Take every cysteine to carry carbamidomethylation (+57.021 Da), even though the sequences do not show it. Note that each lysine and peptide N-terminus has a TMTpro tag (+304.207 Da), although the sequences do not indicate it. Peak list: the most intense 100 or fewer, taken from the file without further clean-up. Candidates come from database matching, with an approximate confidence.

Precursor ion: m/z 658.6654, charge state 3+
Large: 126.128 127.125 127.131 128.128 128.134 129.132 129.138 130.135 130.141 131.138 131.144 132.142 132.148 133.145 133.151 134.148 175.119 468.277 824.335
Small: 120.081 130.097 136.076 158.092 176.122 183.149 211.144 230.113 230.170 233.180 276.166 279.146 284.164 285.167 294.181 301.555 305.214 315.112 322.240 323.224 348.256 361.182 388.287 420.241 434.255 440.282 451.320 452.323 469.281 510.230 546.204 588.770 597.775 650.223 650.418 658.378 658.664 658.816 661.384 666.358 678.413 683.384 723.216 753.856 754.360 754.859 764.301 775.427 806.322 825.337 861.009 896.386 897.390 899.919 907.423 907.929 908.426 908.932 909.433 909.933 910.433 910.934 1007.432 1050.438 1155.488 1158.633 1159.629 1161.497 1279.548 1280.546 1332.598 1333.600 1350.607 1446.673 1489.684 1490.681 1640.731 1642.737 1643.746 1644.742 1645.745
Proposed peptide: YPITQSRPGCYGDR (0.99)
Modifications: only the fixed ones
Backbone bonds with an ion: 5 of 13
Protein: Neurocan core protein (Ncan, P55067)
Order taken from the database: P2-I3, T4-R7, P8-C10, Y11-D13
Annotated peaks:
126.128 tag reporter
127.125 tag reporter
127.131 tag reporter
128.128 tag reporter
128.134 tag reporter
129.132 tag reporter
129.138 tag reporter
130.135 tag reporter
130.141 tag reporter
131.138 tag reporter
131.144 tag reporter
132.142 tag reporter
132.148 tag reporter
133.145 tag reporter
133.151 tag reporter
134.148 tag reporter
136.076 imm. Y
158.092 y1-NH3
175.119 y1
176.122 y1 iso1
183.149 PI-CO internal
211.144 PI internal
230.113 TQ internal
305.214 tag ion
315.112 PGC internal
440.282 a1
468.277 b1
469.281 b1 iso1
510.230 y4
650.223 PGCYGD internal
650.418 a3
658.664 parent^3
678.413 b3
683.384 PITQSR internal
753.856 y13^2
754.360 y13^2 iso1
754.859 y13^2 iso2
806.322 y7-H2O
824.335 y7
825.337 y7 iso1
1050.438 y9-NH3
1279.548 y11-NH3
1280.546 y11-NH3 iso1
1489.684 y13-NH3
1490.681 y13-NH3 iso1

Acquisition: Taxonomy: Rattus norvegicus. Sample conditions: material: whole brain. The digesting enzyme was trypsin. The mass spectrometer used was Orbitrap Fusion, with HCD as the fragmentation method.